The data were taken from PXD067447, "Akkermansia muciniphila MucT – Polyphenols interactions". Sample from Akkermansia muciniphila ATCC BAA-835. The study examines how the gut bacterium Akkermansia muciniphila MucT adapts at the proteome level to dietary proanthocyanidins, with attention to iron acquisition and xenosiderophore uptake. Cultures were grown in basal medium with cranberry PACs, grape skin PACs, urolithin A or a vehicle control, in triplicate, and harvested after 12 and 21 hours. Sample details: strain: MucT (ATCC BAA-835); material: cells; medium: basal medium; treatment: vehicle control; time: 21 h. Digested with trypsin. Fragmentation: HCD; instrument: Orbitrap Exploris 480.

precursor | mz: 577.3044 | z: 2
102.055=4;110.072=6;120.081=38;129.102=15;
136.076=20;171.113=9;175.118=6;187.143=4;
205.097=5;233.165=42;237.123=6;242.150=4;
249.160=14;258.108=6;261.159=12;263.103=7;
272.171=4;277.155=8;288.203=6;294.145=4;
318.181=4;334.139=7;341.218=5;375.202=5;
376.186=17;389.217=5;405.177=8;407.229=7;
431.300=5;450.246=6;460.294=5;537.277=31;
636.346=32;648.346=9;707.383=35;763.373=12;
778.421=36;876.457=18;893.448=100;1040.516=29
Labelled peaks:
893.448	y(9)
233.165	a(2)
120.081	imm. F
778.421	y(8)
707.383	y(7)
636.346	y(6)
537.277	y(5)
1040.516	y(10)
376.186	b(3)
261.159	b(2)
171.113	AV internal
405.177	FDAA internal
334.139	FDA internal
263.103	FD internal
175.118	y(1)
450.246	y(4)
258.108	DAA internal
205.097	FG internal
242.150	AAV internal
Possible identities: {"IFDAAVSFGAR": "99%"}
PTMs: none; Monoisotopic mass: 1152.5928 Da; Precursor error: +1.3 ppm; Explained intensity: 72%; Bond coverage: 8 of 10; Protein match: 3-deoxy-manno-octulosonate cytidylyltransferase (kdsB, B2ULW9); Position in protein: 61-71; Precursor neutral mass: 1152.594 Da; Residues whose order the peaks leave open: F8-A10